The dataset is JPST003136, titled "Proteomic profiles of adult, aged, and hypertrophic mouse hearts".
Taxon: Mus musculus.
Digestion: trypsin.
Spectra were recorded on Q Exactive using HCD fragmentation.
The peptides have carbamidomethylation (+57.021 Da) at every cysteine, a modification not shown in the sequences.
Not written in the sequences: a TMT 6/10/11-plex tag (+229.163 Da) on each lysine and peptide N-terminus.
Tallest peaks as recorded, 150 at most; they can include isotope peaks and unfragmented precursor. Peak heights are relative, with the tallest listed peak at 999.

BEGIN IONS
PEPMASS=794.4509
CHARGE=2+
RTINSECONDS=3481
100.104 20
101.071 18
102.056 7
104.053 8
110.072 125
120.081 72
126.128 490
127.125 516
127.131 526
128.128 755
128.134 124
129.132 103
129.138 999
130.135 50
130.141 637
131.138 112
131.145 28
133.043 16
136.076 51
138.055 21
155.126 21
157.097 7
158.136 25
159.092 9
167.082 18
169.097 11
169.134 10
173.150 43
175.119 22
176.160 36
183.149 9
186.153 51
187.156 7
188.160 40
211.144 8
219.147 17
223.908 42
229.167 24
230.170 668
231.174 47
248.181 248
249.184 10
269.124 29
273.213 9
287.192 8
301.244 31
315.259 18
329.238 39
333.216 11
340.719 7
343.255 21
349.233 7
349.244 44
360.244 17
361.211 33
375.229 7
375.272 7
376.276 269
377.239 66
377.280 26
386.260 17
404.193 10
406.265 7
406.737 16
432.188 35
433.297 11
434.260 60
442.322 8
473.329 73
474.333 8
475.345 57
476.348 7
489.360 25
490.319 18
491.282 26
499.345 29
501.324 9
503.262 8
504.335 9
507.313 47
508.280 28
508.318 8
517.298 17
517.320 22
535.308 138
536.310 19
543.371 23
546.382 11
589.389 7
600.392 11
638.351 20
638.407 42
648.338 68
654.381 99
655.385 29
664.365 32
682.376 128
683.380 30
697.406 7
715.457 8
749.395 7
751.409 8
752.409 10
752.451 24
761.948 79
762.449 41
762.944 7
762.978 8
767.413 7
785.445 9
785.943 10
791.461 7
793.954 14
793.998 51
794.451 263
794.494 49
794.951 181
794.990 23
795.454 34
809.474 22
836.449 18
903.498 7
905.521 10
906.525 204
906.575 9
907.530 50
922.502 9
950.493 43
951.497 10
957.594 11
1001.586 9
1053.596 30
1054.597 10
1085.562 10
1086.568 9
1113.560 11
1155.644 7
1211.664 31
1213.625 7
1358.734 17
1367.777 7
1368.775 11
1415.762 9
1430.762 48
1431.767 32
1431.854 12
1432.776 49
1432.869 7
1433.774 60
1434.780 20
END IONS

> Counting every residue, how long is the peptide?
Residue count: 10.

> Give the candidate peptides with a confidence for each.
FGTFPGNYVK
Assignment confidence: 99%

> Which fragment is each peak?
120.081  imm. F
126.128  reporter
127.125  reporter
127.131  reporter
128.128  reporter
128.134  reporter
129.132  reporter
129.138  reporter
130.135  reporter
130.141  reporter
131.138  reporter
131.145  reporter
136.076  imm. Y
230.170  tag ion
231.174  tag ion isotope
269.124  int. PGN
349.244  a1
376.276  y1
377.239  b1
377.280  y1 isotope
406.265  a2
432.188  int. PGNY
434.260  b2
475.345  y2
476.348  y2 isotope
507.313  a3
508.318  a3 isotope
517.298  b3-H2O
535.308  b3
536.310  b3 isotope
638.407  y3
654.381  a4
655.385  a4 isotope
664.365  b4-H2O
682.376  b4
683.380  b4 isotope
752.451  y4
785.445  p-H2O 2+
785.943  p-NH3 2+
794.451  p 2+
794.951  p 2+ isotope
795.454  p 2+ 2nd isotope
809.474  y5
836.449  b6
906.525  y6
907.530  y6 isotope
922.502  a7
950.493  b7
951.497  b7 isotope
1053.596  y7
1054.597  y7 isotope
1085.562  a8
1086.568  a8 isotope
1113.560  b8
1211.664  y9

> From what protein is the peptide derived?
Sorbin and SH3 domain-containing protein 1 (Sorbs1, Q62417), residues 1277 to 1286 (not unique: other genes encoding it, 1).

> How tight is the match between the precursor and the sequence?
Theoretical m/z = 794.4504, thus error = +0.6 ppm.